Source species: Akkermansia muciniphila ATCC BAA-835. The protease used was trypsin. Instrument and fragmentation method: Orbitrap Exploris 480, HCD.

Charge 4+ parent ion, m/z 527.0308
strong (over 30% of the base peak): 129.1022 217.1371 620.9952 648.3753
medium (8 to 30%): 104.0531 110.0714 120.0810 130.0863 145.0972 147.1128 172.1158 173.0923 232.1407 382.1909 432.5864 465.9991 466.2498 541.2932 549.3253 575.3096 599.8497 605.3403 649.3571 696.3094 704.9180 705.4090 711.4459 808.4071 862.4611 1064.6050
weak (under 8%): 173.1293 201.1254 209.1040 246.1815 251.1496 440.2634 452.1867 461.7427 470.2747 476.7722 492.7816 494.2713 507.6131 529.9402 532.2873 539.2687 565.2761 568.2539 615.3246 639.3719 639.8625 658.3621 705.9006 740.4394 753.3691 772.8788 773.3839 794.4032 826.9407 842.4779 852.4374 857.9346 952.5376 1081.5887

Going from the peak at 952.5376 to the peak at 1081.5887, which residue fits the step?
Measured gap 129.0511 versus residue mass 129.0426: a match to glutamate (E).

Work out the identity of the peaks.
621.00 (y16 3+), 217.14 (a2), 129.10 (y1-H2O), 466.00 (y16 4+), 110.07 (H immonium), 466.25 (y16 4+ 13C), 147.11 (y1), 130.09 (y1-NH3), 104.05 (M immonium), 862.46 (y15 2+), 605.34 (y10 2+), 575.31 (y15 3+), 120.08 (F immonium), 696.31 (b6), 541.29 (y9 2+), 382.19 (b3), 826.94 (y14 2+), 476.77 (y8 2+), 452.19 (internal HADQ), 568.25 (b5), 246.18 (y2), 494.27 (y17 4+), 532.29 (y9-H2O 2+), 1081.59 (y9), 952.54 (y8)

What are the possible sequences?
1. MIHADQLSKEFGRFQAVK, 99%